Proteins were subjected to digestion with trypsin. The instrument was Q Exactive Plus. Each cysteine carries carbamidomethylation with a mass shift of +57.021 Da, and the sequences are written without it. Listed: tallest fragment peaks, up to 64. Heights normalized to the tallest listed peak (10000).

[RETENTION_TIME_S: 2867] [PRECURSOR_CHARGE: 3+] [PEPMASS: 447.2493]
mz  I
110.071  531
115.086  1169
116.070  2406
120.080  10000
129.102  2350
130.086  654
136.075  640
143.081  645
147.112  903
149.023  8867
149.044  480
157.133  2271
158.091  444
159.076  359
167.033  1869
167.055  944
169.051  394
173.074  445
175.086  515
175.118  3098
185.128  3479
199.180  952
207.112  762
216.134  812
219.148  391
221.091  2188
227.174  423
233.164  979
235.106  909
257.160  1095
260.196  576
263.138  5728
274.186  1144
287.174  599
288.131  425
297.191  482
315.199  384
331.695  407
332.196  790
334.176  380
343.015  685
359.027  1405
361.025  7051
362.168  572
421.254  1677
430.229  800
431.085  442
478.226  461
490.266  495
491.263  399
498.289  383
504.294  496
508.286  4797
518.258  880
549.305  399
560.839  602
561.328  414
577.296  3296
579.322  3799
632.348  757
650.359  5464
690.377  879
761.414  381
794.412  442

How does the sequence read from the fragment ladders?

For precursor m/z 447.2493 and charge 3+: neutral mass 1338.726 Da.

y series, reading in from the C-terminus, initial value water plus a proton (19.018):
y1 175.118: +156.100 = R
y2 274.186: +99.068 = V
y3 421.254: +147.068 = F
y4 508.286: +87.032 = S
y5 579.322: +71.036 = A
y6 650.359: +71.037 = A
MH+ - last y ion: 689.37 = a stretch that the mass alone does not identify

The b ions, taken from the N-terminus, build up from a proton (1.007):
b2 216.134: +215.127 = tentatively K + S, order unknown
b3 315.199: +99.065 = V
b4 430.229: +115.030 = D
b5 577.296: +147.067 = F
b6 690.377: +113.081 = L/I
b7 761.414: +71.037 = A

Combined: (215.127 Da)VDFLAASFVR. These steps give only the mass of each gap. L stands for leucine or isoleucine, which have the same mass.

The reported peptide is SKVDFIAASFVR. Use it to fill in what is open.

SK weighs 215.127, for the gap of 215.127.
Total: 1338.730 Da calculated, 1338.726 Da from the precursor.

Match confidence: almost certain
Peak identities: internal AA-CO at 115.086; Imm-F at 120.080; internal AA at 143.081; internal IA-CO at 157.133; y1-NH3 at 158.091; internal AS at 159.076; y1 at 175.118; internal IA at 185.128; internal SF-CO at 207.112; b2 at 216.134; internal SF at 235.106; y2-NH3 at 257.160; y2 at 274.186; b3-H2O at 297.191; b3 at 315.199; internal FIA at 332.196; internal SFV at 334.176; internal VDF at 362.168; y3 at 421.254; b4 at 430.229; internal KVDF at 490.266; y4-NH3 at 491.263; y4 at 508.286; b5 at 577.296; y5 at 579.322; y6-H2O at 632.348; y6 at 650.359; b6 at 690.377; b7 at 761.414